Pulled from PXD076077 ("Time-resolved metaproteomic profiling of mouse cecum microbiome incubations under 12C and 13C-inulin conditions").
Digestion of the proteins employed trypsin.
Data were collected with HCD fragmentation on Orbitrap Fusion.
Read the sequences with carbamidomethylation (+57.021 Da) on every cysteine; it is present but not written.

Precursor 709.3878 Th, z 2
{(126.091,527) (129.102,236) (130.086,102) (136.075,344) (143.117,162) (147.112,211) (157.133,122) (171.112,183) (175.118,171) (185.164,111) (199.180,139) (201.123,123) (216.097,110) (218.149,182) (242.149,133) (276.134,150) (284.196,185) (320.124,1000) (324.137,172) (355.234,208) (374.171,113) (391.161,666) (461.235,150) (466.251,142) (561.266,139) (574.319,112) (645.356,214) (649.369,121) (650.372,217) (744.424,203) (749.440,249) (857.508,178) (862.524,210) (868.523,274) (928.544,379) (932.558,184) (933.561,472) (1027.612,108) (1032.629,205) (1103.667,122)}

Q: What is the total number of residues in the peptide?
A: Length: 14 residues.

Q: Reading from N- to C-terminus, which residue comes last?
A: Lysine, K.

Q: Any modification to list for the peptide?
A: No, none to report.

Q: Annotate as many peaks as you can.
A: 147.112 y1 +K; 218.149 y2 +A; 461.235 y4 +NE; 574.319 y5 +L; 645.356 y6 +A; 744.424 y7 +V; 857.508 y8 +L; 928.544 y9 +A; 1027.612 y10 +V; 320.124 b3 +DGF; 391.161 b4 +A; 561.266 b6 +VA; 129.102 y1-H2O; 130.086 y1-NH3; 201.123 y2-NH3; 143.117 internal-AV-CO; 171.112 internal-AV; 242.149 internal-AVA; 276.134 internal-GFA; 284.196 internal-VAL; 355.234 internal-AVAL

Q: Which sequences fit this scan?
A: DGFAVALVALNEAK
Chance of being right: 99%

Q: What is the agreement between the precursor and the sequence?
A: theoretical_mz=709.3879; error=-0.2 ppm.